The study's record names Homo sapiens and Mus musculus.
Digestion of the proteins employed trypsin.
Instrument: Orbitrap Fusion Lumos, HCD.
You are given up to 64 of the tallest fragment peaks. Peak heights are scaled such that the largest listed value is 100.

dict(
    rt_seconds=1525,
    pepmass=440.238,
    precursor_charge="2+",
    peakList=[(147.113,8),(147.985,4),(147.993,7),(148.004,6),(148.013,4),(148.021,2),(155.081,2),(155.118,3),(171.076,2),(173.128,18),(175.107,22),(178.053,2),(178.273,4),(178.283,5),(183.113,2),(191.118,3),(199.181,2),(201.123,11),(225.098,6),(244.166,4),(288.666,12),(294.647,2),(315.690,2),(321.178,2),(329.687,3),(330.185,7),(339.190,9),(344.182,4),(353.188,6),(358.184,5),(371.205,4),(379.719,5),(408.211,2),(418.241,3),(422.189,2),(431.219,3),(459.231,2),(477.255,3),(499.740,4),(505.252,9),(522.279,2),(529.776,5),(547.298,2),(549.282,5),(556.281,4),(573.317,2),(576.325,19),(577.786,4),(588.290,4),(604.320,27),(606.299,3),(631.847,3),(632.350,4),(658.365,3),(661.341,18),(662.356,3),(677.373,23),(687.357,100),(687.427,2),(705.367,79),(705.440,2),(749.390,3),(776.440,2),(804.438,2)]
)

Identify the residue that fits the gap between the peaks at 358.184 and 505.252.
Gap of 147.068 observed, consistent with residue mass 147.068 for phenylalanine (F).

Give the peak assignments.
  175.107 y(2)
  358.184 b(4)
  505.252 b(5)
  604.320 b(6)
  705.367 b(7)
  353.188 b(7)^2+
  804.438 b(8)
  687.357 b(7)-18
  344.182 b(7)-18^2+
  477.255 a(5)
  576.325 a(6)
  677.373 a(7)
  776.440 a(8)
  173.128 int(VT-28)
  183.113 int(VT-18)
  201.123 int(VT)

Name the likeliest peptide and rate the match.
GGSRFVTVG (high)

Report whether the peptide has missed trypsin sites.
Total missed: 1 (after R4).

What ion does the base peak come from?
Identity of m/z 687.357: b(7)-18 - the first 7 residues (GGSRFVT), charge 1+ after loss of water.

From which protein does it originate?
UAP56-interacting factor (FYTTD1, Q96QD9, Homo sapiens), residues 310 to 318; number of other genes with the same peptide: 1.